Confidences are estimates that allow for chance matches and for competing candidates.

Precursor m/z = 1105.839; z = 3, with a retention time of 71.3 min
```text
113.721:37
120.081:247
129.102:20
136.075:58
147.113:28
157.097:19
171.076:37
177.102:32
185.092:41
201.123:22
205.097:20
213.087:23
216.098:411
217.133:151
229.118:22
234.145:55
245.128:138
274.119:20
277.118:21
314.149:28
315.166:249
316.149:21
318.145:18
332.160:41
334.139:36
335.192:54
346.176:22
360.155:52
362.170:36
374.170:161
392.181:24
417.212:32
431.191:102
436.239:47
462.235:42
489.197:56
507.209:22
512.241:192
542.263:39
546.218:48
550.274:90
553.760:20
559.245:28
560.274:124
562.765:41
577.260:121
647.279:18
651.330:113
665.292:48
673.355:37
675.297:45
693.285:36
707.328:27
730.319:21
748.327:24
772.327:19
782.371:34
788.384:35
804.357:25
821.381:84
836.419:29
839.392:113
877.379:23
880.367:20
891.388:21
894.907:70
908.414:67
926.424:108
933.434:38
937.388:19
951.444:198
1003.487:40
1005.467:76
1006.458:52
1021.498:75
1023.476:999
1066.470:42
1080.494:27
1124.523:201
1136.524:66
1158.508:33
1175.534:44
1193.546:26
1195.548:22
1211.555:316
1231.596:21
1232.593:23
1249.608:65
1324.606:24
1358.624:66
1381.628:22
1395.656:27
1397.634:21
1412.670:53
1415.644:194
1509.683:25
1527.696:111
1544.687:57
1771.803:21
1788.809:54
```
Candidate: TNVFDPFSLDLYDPFEGFSTPSGMTNTTSK
Match confidence: 0.99
Modifications: none
Calculated monoisotopic mass: 3314.4965 Da
Bonds covered: 25 of 29
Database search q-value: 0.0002
Residues whose order the peaks leave open: T1-N2, P6-F7, P14-F15, T25-N26
Peak assignments: F immonium (120.081), y1-H2O (129.102), Y immonium (136.075), y1 (147.113), internal-PS-CO (157.097), internal-GF-CO (177.102), internal-PS (185.092), internal-SL (201.123), internal-GF (205.097), internal-DP (213.087), b2 (216.098), internal-PF-CO (217.133), internal-LD (229.118), y2 (234.145), internal-PF (245.128), internal-FE (277.118), internal-PFS-H2O (314.149), b3 (315.166), internal-SLD (316.149), internal-PFS (332.160), internal-FEG (334.139), y3 (335.192), internal-FDP (360.155), internal-VFD (362.170), internal-PFE (374.170), internal-DLY (392.181), internal-PFEG (431.191), y4 (436.239), b4 (462.235), internal-DPFE (489.197), internal-DLYD (507.209), y10^2 (512.241), y11-H2O^2 (553.760), b5-H2O (559.245), internal-PFSLD (560.274), y11^2 (562.765), b5 (577.260), y6 (651.330), internal-PFEGFS (665.292), internal-PFSLDL (673.355), y7 (782.371), b7-NH3 (804.357), b7 (821.381), y8 (839.392), b8-NH3 (891.388), y17^2 (894.907), b8 (908.414), y9 (926.424), b9-H2O (1003.487), y10-H2O (1005.467), y10-NH3 (1006.458), b9 (1021.498), y10 (1023.476), y11 (1124.523), b10 (1136.524), y12-H2O (1193.546), y22-H2O^2 (1195.548), y12 (1211.555), b11-H2O (1231.596), b11-NH3 (1232.593), b11 (1249.608), y13 (1358.624), b12-NH3 (1395.656), y14-H2O (1397.634), b12 (1412.670), y14 (1415.644), b13-H2O (1509.683), b13 (1527.696), y15 (1544.687), b15 (1771.803), y17 (1788.809)

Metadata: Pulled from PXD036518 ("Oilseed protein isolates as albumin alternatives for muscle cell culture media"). Protease: trypsin. Which instrument and fragmentation? Orbitrap Exploris 480 and HCD.